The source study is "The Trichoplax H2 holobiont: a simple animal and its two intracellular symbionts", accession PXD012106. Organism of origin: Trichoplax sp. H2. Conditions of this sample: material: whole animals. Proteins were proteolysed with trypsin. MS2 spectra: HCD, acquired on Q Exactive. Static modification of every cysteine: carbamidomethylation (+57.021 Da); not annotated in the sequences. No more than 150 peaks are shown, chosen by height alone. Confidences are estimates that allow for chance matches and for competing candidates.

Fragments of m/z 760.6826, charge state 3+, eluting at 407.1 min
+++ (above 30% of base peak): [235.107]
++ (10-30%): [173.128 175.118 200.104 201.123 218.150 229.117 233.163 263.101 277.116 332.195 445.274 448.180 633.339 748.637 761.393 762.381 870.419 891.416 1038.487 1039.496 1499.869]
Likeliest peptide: DFGQVFDAYAQFEEGMLNAK, probability 0.90
Modified residues: none
Molecular formula: C103H146N24O33S
Calculated mass: 2279.0205 Da
Backbone bonds with an ion: 9 of 19
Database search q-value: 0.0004
Neutral mass: 2279.026 Da
Residues whose order the peaks leave open: D1-F2, G3-Q4, V5-Q11, G15-M16, A19-K20
Annotated peaks: int AQ = 200.104; y2-NH3+ = 201.123; y2+ = 218.150; a2+ = 235.107; b2+ = 263.101; int FE = 277.116; y3+ = 332.195; y4+ = 445.274; b4+ = 448.180; y6+ = 633.339; y7+ = 762.381; y8+ = 891.416; y9+ = 1038.487; y9+ M+1 = 1039.496